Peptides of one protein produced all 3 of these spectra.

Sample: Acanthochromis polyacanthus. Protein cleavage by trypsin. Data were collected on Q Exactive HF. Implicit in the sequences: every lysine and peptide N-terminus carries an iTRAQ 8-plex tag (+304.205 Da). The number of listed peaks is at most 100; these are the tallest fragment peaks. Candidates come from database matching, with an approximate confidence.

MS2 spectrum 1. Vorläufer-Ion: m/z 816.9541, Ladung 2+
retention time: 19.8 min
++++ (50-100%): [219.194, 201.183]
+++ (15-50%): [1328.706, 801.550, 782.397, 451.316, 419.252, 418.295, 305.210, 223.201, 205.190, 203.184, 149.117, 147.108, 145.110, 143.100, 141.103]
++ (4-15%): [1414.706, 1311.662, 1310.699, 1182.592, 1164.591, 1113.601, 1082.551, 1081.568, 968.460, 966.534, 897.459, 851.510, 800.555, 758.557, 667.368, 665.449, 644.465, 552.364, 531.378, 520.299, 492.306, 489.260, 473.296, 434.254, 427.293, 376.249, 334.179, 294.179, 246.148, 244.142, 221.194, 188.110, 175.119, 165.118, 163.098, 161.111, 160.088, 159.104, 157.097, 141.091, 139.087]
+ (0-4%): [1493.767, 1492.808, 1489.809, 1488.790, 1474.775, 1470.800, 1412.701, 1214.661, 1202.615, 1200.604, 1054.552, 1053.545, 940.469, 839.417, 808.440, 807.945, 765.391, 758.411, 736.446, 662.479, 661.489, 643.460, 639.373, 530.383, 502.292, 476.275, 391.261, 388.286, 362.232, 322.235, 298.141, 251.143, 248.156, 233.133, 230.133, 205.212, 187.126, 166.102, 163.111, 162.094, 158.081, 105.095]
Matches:
#1 NTFDGELTK (0.99)
Assignments:
305.210  cleaved tag
391.261  a1
419.252  b1
451.316  y1
492.306  a2
502.292  b2-18
520.299  b2
552.364  y2
639.373  a3
665.449  y3
667.368  b3
782.397  b4
807.945  p-18^2+
808.440  p-17^2+
839.417  b5
851.510  y5
940.469  a6
966.534  y6
968.460  b6
1113.601  y7
1164.591  b8-18
1182.592  b8
1214.661  y8

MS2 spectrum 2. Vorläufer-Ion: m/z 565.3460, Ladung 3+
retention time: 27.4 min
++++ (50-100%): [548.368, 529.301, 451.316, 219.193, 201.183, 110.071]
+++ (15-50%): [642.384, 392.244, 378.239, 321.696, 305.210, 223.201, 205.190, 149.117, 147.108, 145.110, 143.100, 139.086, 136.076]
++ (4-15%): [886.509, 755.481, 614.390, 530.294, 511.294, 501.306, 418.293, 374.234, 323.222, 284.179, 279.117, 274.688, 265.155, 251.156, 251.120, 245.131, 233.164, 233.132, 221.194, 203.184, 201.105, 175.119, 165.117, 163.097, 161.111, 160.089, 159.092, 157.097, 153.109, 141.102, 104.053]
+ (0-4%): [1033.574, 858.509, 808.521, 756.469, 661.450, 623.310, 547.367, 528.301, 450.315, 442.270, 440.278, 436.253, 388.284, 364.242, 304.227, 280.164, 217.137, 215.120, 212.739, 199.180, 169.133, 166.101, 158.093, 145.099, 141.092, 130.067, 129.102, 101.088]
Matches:
#1 SHILMFLPK (0.99)
Assignments:
104.053  imm M
110.071  imm H
217.137  internal LM-28
245.131  internal LM
251.120  internal MF-28
265.155  b2^2+
274.688  y2^2+
279.117  internal MF
305.210  cleaved tag
321.696  b3^2+
378.239  b4^2+
392.244  b1
451.316  y1
501.306  a2
511.294  b2-18
529.301  b2
548.368  y2
614.390  a3
642.384  b3
661.450  y3
808.521  y4
858.509  a5
886.509  b5
1033.574  b6

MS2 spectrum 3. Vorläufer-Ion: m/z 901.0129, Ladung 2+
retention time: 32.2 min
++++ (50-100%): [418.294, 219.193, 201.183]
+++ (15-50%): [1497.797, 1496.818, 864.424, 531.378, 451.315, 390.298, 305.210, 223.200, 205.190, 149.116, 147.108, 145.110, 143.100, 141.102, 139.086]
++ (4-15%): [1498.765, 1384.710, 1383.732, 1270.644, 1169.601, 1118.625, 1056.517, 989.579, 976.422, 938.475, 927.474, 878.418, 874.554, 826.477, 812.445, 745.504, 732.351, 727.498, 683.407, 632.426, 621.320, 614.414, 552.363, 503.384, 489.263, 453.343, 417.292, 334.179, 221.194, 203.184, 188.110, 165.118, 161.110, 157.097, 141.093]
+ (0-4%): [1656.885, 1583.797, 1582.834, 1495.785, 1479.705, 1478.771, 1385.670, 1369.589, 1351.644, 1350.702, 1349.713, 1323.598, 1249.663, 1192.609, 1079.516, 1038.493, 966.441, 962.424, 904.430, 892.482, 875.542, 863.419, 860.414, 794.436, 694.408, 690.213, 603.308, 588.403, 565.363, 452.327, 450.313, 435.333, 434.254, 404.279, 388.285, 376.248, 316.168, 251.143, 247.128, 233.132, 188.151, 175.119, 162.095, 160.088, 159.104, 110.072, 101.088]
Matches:
#1 LITLEDEMTK (0.99)
Assignments:
305.210  cleaved tag
390.298  a1
418.294  b1
451.315  y1
503.384  a2
531.378  b2
552.363  y2
614.414  b3-18
632.426  b3
683.407  y3
727.498  b4-18
745.504  b4
794.436  y4-18
812.445  y4
874.554  b5
927.474  y5
989.579  b6
1038.493  y6-18
1056.517  y6
1118.625  b7
1169.601  y7
1249.663  b8
1270.644  y8
1350.702  b9
1383.732  y9

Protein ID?
Protein disulfide-isomerase (A0A3Q1E912).

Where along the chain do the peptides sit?
NTFDGELTK (213-221), SHILMFLPK (254-262), LITLEDEMTK (316-325).

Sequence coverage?
Sequence coverage: 28/513 residues, 5%.